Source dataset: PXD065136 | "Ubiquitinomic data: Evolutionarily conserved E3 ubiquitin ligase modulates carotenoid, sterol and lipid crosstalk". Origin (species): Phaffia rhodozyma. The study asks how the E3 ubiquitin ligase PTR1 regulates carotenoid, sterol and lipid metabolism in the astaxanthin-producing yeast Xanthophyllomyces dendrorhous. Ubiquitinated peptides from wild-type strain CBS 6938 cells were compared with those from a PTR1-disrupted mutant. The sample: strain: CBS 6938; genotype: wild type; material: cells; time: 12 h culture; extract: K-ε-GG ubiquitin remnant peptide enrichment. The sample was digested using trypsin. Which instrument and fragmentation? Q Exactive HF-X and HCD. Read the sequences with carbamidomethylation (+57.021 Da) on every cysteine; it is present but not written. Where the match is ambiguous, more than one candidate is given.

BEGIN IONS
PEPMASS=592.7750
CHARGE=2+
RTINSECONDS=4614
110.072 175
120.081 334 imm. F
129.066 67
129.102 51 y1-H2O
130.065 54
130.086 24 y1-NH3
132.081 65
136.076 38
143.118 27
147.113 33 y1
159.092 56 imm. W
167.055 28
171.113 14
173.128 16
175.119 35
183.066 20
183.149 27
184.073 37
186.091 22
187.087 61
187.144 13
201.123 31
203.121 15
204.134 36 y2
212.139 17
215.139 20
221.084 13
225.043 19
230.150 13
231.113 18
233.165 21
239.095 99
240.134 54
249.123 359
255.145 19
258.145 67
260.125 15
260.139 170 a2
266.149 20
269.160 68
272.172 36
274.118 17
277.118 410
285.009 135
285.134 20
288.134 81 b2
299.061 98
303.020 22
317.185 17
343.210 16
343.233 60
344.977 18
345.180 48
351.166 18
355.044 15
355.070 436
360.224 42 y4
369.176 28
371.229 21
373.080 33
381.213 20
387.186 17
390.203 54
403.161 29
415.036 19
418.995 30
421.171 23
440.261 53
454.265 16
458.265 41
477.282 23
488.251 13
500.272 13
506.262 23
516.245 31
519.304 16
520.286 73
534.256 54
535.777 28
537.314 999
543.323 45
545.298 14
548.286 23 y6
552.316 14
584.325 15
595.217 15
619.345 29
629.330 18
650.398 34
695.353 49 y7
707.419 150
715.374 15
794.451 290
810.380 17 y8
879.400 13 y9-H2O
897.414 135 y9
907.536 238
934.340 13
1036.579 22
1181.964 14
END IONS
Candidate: TWSDFGMGVGK - secure
Modified residues: none
Precursor mass error: +1.9 ppm
Intensity explained: 16%
Cleavages seen: 7 of 10
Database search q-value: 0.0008